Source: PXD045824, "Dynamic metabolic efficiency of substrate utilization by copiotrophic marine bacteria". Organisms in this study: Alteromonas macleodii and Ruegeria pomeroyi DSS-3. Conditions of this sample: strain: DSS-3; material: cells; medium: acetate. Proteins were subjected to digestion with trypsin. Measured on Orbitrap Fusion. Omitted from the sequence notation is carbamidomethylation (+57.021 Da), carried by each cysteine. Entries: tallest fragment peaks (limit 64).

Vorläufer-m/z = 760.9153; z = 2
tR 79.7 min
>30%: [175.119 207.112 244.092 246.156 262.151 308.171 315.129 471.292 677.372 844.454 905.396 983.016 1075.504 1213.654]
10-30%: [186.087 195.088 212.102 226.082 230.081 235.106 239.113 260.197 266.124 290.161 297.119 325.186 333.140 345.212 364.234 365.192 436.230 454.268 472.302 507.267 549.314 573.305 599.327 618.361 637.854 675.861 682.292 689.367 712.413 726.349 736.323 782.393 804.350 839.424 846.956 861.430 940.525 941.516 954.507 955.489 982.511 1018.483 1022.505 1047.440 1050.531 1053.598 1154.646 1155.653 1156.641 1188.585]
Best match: AVHGALQPEFPNLK, probability 99%
Elemental formula: C70H109N19O19
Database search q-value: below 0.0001
Protein: AAA+ ATPase domain-containing protein (SPO2680, Q5LQ16)
Protein positions: 97-110
Protein's organism: Ruegeria pomeroyi
Neutral mass: 1519.816 Da
Peak annotations:
260.197	y(2)
266.124	internal HGA
290.161	b(3)-18
308.171	b(3)
325.186	internal PNL
365.192	b(4)
436.230	b(5)
454.268	y(4)-17
471.292	y(4)
549.314	b(6)
618.361	y(5)
675.861	y(12)^2
677.372	b(7)
844.454	y(7)
954.507	y(8)-18
955.489	y(8)-17
1050.531	b(10)
1156.641	y(10)
1213.654	y(11)
Another precursor seems to contribute: SSSALGLTYTYDSR (2+), giving y(1) 175.119, y(2) 262.151, b(4) 333.140, y(6) 804.350, y(7) 905.396, y(8) 1018.483, y(9) 1075.504, y(10) 1188.585